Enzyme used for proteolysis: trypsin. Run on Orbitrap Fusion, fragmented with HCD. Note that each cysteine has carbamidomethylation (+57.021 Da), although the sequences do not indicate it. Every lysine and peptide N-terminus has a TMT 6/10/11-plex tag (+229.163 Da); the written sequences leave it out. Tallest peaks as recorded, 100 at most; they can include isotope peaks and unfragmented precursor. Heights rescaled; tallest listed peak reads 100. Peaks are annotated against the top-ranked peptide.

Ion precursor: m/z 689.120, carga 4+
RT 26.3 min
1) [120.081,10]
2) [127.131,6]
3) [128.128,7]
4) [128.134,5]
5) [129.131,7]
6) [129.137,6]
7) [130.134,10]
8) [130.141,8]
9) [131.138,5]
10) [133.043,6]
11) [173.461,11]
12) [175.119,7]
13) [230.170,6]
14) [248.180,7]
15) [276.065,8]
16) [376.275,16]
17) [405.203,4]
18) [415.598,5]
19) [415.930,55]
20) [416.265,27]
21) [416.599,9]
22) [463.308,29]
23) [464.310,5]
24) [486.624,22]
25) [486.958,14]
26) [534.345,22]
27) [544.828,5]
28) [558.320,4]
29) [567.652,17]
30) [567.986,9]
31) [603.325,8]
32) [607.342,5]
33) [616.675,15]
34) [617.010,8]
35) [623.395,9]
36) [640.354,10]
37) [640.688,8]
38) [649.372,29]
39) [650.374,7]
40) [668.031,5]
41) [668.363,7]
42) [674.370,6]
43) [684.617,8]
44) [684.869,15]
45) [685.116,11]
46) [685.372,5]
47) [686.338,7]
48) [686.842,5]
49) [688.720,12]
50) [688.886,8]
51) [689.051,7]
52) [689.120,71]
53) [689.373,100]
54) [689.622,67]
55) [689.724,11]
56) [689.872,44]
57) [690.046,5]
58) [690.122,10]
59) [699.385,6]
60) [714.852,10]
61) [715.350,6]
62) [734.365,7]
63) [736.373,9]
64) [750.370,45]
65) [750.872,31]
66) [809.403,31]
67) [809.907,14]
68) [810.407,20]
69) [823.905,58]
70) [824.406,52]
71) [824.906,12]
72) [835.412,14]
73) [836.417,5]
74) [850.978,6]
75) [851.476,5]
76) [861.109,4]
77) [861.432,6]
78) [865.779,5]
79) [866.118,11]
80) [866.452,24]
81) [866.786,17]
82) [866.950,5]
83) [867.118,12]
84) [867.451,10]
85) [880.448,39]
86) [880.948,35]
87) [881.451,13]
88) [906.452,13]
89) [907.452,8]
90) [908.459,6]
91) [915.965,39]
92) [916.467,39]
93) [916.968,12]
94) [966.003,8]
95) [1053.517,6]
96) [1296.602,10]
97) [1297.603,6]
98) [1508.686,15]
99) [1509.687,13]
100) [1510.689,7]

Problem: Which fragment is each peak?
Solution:
y1 175.119
y4 603.325
y5 734.365
y6 835.412
y7 906.452
y8 1053.517
y10 1296.602
y12 1508.686
b5²⁺ 623.395
b5³⁺ 415.930
b7³⁺ 486.624
b9²⁺ 850.978
b9³⁺ 567.652
b10³⁺ 616.675
b11³⁺ 640.354
precursor-H2O⁴⁺ 684.617
precursor-NH3⁴⁺ 684.869
precursor⁴⁺ 689.120
internal KDPD 685.372
internal EKDP 699.385
imm(F) 120.081
tag ion 230.170
reporter 127.131
reporter 128.128
reporter 128.134
reporter 129.131
reporter 129.137
reporter 130.134
reporter 130.141
reporter 131.138
b5³⁺ isotope 416.265
b5³⁺ 2nd isotope 416.599
b7³⁺ isotope 486.958
b9³⁺ isotope 567.986
b10³⁺ isotope 617.010
b11³⁺ isotope 640.688
precursor-NH3⁴⁺ isotope 685.116
precursor⁴⁺ isotope 689.373
precursor⁴⁺ 2nd isotope 689.622
precursor⁴⁺ 3rd isotope 689.872
y6 isotope 836.417
b9²⁺ isotope 851.476
y7 isotope 907.452
y7 2nd isotope 908.459
y10 isotope 1297.603
y12 isotope 1509.687
y12 2nd isotope 1510.689

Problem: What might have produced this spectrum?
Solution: KGEKDPDNEFATMWIER
Confidence: secure

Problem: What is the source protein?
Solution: Dedicator of cytokinesis protein 5 (DOCK5, Q9H7D0), residues 1470 to 1486.

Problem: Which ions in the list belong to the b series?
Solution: b5, b7, b9, b10 and b11.